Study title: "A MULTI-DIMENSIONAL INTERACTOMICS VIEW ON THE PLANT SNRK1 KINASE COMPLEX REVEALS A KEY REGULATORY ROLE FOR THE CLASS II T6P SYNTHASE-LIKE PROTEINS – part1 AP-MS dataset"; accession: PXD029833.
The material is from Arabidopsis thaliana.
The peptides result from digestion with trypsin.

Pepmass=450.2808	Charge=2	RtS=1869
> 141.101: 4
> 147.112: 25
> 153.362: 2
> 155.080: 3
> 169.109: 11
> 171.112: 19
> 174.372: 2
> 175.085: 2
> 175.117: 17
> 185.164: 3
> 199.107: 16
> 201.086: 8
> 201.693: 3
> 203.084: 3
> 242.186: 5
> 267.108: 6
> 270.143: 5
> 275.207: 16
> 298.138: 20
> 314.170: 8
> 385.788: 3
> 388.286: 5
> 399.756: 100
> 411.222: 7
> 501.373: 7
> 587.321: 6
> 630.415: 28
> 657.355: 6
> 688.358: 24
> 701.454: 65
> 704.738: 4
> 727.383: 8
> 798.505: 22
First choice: TPAEILKK 99%
Modified residues: none
Elemental formula: C41H74N10O12
Monoisotopic mass: 898.5488 Da
Error: -1.9 ppm
Intensity explained: 77%
Bond coverage: 7 of 7
Measured neutral mass: 898.547 Da
Residues the ladder does not order: none
Annotation: 147.112 is y1; 171.112 is a2; 199.107 is b2; 201.086 is internal-AE; 242.186 is internal-LK; 270.143 is b3; 275.207 is y2; 298.138 is internal-PAE; 314.170 is internal-AEI; 388.286 is y3; 399.756 is y7^2+; 411.222 is internal-PAEI; 501.373 is y4; 630.415 is y5; 701.454 is y6; 798.505 is y7